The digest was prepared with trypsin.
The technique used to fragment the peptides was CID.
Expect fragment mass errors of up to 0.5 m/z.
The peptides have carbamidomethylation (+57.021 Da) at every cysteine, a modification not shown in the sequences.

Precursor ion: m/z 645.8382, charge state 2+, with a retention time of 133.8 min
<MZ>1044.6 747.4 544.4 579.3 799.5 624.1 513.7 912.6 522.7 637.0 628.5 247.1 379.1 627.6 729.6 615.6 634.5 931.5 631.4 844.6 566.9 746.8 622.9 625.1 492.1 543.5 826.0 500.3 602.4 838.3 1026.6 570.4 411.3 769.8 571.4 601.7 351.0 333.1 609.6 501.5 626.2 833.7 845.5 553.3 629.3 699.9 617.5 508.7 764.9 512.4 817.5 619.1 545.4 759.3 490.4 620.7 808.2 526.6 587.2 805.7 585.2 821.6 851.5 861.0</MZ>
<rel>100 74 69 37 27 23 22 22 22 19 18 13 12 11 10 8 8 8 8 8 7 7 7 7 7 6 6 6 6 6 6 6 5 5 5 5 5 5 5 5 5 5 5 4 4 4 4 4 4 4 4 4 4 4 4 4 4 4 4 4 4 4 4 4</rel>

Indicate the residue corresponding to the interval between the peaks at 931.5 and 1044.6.
The step is 113.1; leucine or isoleucine (L/I) has residue mass 113.1 and matches it.

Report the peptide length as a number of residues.
Number of residues: 11.

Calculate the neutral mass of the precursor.
First m/z − 1.00728, then × 2: 1289.662 Da.

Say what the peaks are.
247.1 (y2), 544.4 (y5), 799.5 (y7), 912.6 (y8), 566.9 (y10^2+), 379.1 (b3), 747.4 (b6), 844.6 (b7), 931.5 (b8), 1044.6 (b9), 579.3 (b10^2+), 631.4 (b5-NH3), 1026.6 (b9-H2O), 637.0 (parent-H2O^2+), 545.4 (y5 13C), 845.5 (b7 13C)

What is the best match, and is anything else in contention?
1. [Carbamyl]-DGYIRVPSILD (0.85)